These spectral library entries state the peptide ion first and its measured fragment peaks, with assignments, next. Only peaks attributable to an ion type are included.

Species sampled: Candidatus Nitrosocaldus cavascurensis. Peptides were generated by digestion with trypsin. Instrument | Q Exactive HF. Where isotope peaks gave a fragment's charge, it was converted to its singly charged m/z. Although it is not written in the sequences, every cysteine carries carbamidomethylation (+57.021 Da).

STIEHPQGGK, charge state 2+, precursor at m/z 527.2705
84.045 5 imm. E-H2O
84.081 13 imm. K-NH3
86.097 89 imm. L/I
110.071 28 imm. H
129.102 15 y1-H2O
130.086 4 y1-NH3
147.113 9 y1
161.092 24 a2
171.076 5 b2-H2O
187.108 22 y2-NH3
187.144 6 internal TI-CO
189.087 30 b2
204.135 4 y2
215.139 5 internal TI
226.119 6 internal PQ
235.119 4 internal HP
243.134 8 internal IE
261.155 18 y3
267.109 5 internal EH
284.160 28 b3-H2O
312.167 9 y6²⁺
367.682 5 y7-H2O²⁺
371.202 3 y4-H2O
372.188 4 y4-NH3
376.688 5 y7²⁺
380.192 5 internal IEH
389.214 6 y4
486.267 100 y5
540.276 6 a5
568.272 9 b5
623.324 30 y6
734.354 15 y7-H2O
752.368 37 y7
865.451 63 y8
966.495 15 y9
1053.531 52 precursor
P(correct): 99%